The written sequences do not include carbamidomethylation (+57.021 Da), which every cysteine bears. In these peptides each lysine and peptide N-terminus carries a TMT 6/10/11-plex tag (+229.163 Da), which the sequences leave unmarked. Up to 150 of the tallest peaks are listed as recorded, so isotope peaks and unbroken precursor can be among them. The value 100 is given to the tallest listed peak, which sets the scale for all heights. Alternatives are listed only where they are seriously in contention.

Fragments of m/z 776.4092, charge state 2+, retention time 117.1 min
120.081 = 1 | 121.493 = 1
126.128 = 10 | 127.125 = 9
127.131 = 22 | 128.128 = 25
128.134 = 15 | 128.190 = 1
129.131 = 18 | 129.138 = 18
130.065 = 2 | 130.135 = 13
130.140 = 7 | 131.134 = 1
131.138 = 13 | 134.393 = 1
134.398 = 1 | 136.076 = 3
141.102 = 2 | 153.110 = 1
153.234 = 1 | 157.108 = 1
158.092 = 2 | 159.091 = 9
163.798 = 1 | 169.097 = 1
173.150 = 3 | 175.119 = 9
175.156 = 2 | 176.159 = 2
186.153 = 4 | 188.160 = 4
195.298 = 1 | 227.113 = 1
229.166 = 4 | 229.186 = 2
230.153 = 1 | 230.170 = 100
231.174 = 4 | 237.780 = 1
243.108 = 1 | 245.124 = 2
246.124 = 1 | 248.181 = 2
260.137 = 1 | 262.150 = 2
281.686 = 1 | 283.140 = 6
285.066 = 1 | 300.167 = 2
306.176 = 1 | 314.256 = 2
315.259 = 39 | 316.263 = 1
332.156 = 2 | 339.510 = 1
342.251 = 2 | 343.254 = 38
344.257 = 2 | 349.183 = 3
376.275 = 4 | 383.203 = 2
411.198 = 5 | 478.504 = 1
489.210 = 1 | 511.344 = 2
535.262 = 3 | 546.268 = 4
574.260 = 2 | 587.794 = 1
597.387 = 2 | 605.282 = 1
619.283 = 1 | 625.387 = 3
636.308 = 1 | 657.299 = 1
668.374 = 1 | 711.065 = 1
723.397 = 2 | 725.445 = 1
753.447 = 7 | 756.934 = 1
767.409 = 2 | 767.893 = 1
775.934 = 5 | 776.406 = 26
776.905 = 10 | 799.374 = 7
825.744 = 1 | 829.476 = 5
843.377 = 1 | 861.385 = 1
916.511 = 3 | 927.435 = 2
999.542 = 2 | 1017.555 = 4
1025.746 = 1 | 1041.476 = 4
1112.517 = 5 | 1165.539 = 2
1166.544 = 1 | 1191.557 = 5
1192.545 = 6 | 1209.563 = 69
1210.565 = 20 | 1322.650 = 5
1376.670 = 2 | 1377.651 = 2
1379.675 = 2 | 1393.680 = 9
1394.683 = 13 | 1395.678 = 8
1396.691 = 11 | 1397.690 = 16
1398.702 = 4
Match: LPANQYTWSSR 99%
Modified residues: only the fixed ones | Elemental formula: C67[13C]4H107N18[15N]O20 | Monoisotopic mass: 1550.8044 Da | Precursor error: -0.4 ppm | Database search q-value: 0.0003 | Observed mass: 1550.804 Da | Order taken from the database: none
Assignments: {"230.17": "cleaved tag", "1209.56": "y10", "315.26": "a1", "343.25": "b1", "776.41": "p^2", "128.13": "tag reporter", "127.13": "tag reporter", "1210.57": "y10 isotope", "129.14": "tag reporter", "129.13": "tag reporter", "128.13": "tag reporter", "130.14": "tag reporter", "131.14": "tag reporter", "126.13": "tag reporter", "776.91": "p^2 isotope", "127.13": "tag reporter", "175.12": "y1", "159.09": "immonium W", "799.37": "y6", "130.14": "tag reporter", "753.45": "b5", "1192.55": "y10-17", "283.14": "int PAN", "1112.52": "y9", "411.20": "int PANQ", "1191.56": "y10-18", "1041.48": "y8", "231.17": "cleaved tag isotope", "1017.56": "b7", "625.39": "b4", "349.18": "y3", "136.08": "immonium Y", "535.26": "y4", "916.51": "b6", "158.09": "y1-17", "141.10": "int PA-28", "245.12": "y2-17", "574.26": "int PANQY", "511.34": "b3", "767.41": "p-18^2", "999.54": "b7-18", "927.44": "y7", "332.16": "y3-17", "344.26": "b1 isotope", "262.15": "y2", "169.10": "int PA", "636.31": "y5", "767.89": "p-17^2", "316.26": "a1 isotope", "243.11": "int NQ", "619.28": "y5-17", "605.28": "y10^2", "131.13": "tag reporter", "157.11": "y1-18"}

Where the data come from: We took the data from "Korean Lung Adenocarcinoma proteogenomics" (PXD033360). Source organism: Homo sapiens. Digest: trypsin. How were the spectra acquired? On Q Exactive, using HCD.